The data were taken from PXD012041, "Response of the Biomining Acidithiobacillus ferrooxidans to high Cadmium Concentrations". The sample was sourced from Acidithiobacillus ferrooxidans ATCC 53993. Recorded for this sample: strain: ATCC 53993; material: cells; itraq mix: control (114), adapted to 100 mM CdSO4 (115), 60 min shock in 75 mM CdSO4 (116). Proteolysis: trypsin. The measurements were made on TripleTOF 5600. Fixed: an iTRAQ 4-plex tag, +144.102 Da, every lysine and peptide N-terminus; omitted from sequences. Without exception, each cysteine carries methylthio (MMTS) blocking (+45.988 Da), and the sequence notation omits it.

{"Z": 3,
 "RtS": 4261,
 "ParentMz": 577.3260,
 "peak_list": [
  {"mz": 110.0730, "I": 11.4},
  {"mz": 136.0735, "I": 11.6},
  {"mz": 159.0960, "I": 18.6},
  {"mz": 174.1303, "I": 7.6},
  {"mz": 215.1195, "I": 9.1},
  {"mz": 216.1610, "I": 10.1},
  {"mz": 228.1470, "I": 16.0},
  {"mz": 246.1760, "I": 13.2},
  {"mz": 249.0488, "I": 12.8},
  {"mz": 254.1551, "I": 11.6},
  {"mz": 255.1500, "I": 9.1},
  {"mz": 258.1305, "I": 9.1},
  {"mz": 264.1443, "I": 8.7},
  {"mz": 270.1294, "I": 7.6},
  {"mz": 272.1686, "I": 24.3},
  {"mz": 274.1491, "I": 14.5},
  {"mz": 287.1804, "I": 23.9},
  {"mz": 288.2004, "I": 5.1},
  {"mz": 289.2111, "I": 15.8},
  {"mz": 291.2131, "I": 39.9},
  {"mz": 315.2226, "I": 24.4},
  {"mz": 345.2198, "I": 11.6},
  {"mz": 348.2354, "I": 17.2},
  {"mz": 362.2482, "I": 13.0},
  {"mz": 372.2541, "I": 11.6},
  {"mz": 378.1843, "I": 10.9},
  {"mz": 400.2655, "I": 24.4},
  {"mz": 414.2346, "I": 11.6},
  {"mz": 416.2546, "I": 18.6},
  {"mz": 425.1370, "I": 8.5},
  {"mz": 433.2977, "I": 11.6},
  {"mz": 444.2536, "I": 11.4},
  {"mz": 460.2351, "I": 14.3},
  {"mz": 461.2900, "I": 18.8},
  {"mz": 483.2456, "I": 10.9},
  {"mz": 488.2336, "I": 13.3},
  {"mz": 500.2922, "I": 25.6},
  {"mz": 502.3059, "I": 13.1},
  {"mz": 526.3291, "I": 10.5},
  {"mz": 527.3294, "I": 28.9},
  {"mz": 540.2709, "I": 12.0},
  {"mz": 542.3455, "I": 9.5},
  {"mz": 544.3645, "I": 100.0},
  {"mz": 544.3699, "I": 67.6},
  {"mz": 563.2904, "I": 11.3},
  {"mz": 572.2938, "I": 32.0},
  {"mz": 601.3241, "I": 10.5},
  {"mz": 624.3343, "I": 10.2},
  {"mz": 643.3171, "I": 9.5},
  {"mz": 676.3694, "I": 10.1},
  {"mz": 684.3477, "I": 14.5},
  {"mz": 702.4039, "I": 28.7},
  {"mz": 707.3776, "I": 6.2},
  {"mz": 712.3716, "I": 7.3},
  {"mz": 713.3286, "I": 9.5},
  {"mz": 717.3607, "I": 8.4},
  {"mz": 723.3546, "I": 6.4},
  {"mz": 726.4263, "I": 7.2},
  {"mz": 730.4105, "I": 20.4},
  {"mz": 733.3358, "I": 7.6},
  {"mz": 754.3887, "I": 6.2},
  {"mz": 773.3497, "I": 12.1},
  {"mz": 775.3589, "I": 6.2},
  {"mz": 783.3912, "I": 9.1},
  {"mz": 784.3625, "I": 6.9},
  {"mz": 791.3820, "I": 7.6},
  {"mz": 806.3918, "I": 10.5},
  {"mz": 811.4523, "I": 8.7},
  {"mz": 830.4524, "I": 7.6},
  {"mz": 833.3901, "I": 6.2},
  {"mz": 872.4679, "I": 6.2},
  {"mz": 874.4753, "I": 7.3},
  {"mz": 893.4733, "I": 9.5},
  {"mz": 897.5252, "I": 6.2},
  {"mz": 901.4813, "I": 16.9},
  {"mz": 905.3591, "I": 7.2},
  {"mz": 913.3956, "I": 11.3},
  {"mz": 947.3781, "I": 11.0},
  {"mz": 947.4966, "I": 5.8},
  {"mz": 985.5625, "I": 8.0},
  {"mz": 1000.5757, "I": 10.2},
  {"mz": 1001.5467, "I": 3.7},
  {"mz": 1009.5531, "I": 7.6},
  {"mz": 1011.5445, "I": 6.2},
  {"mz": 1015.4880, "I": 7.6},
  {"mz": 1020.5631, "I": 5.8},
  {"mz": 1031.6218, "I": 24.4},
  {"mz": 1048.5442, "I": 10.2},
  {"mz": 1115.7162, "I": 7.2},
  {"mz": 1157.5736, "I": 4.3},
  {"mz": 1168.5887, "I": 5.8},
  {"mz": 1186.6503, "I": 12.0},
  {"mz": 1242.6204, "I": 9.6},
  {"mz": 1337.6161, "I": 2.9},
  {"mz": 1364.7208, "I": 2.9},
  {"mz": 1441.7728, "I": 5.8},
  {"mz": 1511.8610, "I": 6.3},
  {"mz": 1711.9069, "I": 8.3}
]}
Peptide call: GLTQWVAGGGDPRK [99%]
Molecular formula: C71[13C]6H124N22[15N]2O21
Monoisotopic mass: 1728.9515 Da
Matched intensity: 18%
Bond coverage: 7 of 13
Taxon: Acidithiobacillus ferrooxidans
Neutral mass: 1728.956 Da
Order taken from the database: G1-T3, G8-D11, P12-R13
Assignments:
291.2131	y1
416.2546	b3
544.3699	y3
702.4039	a5
730.4105	b5
811.4523	b6-H2O
830.4524	y7
901.4813	y8
1000.5757	y9
1168.5887	b11-H2O
1186.6503	y10